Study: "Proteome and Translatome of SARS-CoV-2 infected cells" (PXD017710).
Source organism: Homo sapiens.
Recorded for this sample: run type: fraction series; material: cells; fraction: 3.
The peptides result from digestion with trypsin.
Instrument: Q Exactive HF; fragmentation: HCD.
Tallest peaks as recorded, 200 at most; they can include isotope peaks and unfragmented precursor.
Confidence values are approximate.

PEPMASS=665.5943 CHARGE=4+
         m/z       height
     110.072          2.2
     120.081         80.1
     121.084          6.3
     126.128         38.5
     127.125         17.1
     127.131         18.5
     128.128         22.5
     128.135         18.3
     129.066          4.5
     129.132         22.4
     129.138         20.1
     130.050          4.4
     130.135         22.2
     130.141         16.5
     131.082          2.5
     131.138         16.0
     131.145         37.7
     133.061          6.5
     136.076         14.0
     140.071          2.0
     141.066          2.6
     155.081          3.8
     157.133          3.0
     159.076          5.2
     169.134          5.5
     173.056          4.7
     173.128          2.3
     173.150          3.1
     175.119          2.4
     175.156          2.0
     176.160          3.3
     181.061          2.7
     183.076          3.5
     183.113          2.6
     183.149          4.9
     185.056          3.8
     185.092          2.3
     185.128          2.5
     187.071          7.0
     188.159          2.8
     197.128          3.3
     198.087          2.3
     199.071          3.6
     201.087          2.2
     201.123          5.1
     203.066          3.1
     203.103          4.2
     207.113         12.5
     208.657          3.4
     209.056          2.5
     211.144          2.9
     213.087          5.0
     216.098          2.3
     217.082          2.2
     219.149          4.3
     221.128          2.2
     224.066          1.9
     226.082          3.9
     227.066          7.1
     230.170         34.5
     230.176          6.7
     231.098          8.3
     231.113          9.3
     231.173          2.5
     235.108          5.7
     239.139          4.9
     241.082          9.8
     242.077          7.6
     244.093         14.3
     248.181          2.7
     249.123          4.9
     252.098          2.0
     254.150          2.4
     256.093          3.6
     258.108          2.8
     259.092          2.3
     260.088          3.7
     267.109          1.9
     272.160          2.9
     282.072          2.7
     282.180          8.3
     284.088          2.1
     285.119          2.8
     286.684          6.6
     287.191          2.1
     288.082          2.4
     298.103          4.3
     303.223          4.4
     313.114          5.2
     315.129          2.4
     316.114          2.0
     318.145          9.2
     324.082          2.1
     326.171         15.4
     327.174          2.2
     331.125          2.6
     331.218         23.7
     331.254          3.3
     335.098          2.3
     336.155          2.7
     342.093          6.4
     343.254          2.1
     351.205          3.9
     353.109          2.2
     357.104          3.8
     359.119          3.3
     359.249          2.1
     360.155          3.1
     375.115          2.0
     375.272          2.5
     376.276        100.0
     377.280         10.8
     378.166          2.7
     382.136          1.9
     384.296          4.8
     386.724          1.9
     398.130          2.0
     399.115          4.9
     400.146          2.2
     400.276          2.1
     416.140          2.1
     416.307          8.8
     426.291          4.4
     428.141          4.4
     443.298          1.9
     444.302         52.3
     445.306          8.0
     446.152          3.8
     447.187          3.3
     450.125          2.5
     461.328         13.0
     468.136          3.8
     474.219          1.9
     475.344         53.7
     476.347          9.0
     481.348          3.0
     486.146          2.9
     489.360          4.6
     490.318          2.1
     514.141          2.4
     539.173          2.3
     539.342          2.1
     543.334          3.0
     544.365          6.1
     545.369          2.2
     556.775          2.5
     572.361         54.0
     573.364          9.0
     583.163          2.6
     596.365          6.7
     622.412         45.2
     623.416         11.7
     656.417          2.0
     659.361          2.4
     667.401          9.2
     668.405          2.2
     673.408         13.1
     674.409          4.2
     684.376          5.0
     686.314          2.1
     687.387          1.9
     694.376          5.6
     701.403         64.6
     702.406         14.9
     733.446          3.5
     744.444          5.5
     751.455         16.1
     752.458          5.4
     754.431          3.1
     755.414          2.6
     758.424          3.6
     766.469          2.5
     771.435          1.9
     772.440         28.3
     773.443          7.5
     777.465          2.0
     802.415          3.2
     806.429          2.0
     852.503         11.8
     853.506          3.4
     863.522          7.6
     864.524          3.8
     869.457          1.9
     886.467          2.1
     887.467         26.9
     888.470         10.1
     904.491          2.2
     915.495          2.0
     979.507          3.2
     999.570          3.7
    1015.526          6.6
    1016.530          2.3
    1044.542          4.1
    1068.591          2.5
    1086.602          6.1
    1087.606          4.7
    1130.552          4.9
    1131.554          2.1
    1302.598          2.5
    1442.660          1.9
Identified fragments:
376.276: y1 +K[TMT6plex]
475.344: y2 +V
622.412: y3 +F
751.455: y4 +E
852.503: y5 +T
999.570: y6 +F
1086.602: y7 +S
331.218: b1 +[TMT6plex]-T
444.302: b2 +I
572.361: b3 +Q
701.403: b4 +E
772.440: b5 +A
887.467: b6 +D
1015.526: b7 +Q
1130.552: b8 +D
1302.598: b10 +GD
359.249: y1-NH3
733.446: y4-H2O
1068.591: y7-H2O
426.291: b2-H2O
684.376: b4-NH3
754.431: b5-H2O
755.414: b5-NH3
869.457: b6-H2O
1442.660: b12-H2O
303.223: a1
416.307: a2
544.365: a3
673.408: a4
744.444: a5
131.082: internal-SA-CO
141.066: internal-SA-H2O
157.133: internal-AI-CO
159.076: internal-SA
173.056: internal-DG
173.128: internal-IS-CO
183.076: internal-EA-H2O
183.113: internal-IS-H2O
185.056: internal-DS-H2O
185.128: internal-AI
187.071: internal-AD
201.087: internal-EA
201.123: internal-IS
203.066: internal-DS
203.103: internal-TE-CO
207.113: internal-SF-CO
213.087: internal-TE-H2O
216.098: internal-DQ-CO
221.128: internal-FT-CO
231.098: internal-TE
231.113: internal-FT-H2O
235.108: internal-SF
242.077: internal-GDS-H2O
244.093: internal-DQ
249.123: internal-FT
254.150: internal-SAI-H2O
258.108: internal-QE
260.088: internal-GDS
272.160: internal-SAI
288.082: internal-DGD
298.103: internal-EAD-H2O
315.129: internal-ADQ
316.114: internal-EAD
318.145: internal-SFT-H2O
331.125: internal-GDSA
336.155: internal-SFT
359.119: internal-DQD
360.155: internal-FTE-H2O
375.115: internal-DGDS
378.166: internal-FTE
416.140: internal-DQDG
120.081: immonium F
230.170: cleaved tag
126.128: tag reporter
127.125: tag reporter
127.131: tag reporter
128.128: tag reporter
128.135: tag reporter
129.132: tag reporter
129.138: tag reporter
130.135: tag reporter
130.141: tag reporter
131.138: tag reporter
131.145: tag reporter
121.084: immonium F isotope
377.280: y1 isotope
445.306: b2 isotope
476.347: y2 isotope
545.369: a3 isotope
573.364: b3 isotope
623.416: y3 isotope
674.409: a4 isotope
702.406: b4 isotope
752.458: y4 isotope
773.443: b5 isotope
853.506: y5 isotope
888.470: b6 isotope
1016.530: b7 isotope
1087.606: y7 isotope
1131.554: b8 isotope
Ranked matches:
* [TMT6plex]-TIQEADQDGDSAISFTEFVK[TMT6plex]	0.99
Modifications: a TMT 6/10/11-plex tag on the N-terminus and a TMT 6/10/11-plex tag on K20 | Elemental formula: C111[13C]8H185N25[15N]2O41 | Calculated monoisotopic mass: 2658.3430 Da | Matched intensity: 77% | Taxon: Homo sapiens | Neutral mass: 2658.348 Da | Residues whose order the peaks leave open: G9-D10, S11-I13